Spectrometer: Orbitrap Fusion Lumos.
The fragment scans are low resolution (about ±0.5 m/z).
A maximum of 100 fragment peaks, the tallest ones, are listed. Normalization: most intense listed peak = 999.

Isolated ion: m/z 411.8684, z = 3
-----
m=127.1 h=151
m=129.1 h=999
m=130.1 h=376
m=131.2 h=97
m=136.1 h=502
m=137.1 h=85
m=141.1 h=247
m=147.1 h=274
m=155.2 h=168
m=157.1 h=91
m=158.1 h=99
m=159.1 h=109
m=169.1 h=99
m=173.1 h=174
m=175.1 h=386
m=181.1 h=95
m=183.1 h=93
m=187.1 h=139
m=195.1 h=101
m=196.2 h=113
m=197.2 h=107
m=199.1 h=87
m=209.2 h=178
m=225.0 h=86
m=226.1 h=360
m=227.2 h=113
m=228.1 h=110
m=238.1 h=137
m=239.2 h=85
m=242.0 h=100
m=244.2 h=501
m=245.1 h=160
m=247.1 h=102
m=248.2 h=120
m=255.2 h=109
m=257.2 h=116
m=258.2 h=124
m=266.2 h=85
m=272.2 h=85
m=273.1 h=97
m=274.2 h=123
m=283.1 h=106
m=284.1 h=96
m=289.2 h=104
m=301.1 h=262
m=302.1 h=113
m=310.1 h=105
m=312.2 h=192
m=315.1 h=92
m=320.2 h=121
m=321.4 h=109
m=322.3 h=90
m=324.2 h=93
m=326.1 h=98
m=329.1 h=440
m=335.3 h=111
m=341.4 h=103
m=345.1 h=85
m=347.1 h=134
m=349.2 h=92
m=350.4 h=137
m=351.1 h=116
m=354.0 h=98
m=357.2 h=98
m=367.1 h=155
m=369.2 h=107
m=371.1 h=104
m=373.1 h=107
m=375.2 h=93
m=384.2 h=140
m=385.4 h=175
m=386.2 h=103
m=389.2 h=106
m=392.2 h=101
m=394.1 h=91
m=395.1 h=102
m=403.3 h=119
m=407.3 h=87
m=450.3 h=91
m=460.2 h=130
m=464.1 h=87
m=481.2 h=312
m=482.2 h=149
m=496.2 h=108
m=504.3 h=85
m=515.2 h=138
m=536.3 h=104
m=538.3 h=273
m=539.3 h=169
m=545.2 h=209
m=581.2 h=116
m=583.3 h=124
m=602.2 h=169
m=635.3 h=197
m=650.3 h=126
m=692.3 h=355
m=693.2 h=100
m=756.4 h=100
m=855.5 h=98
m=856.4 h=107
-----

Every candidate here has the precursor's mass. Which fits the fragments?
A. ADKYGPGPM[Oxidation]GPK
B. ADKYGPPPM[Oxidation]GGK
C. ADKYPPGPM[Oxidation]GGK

(A)

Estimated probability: 99%
Peak labels: y1-H2O at 129.1, Imm-Y at 136.1, y2 at 244.2, y2-H2O at 226.1, y1 at 147.1, y3 at 301.1, y5 at 545.2, y6 at 602.2, b2 at 187.1, y7 2+ at 350.4, y9 2+ or b4-H2O at 460.2, y3-H2O at 283.1, y8 at 756.4, b3 at 315.1, b7 2+ at 345.1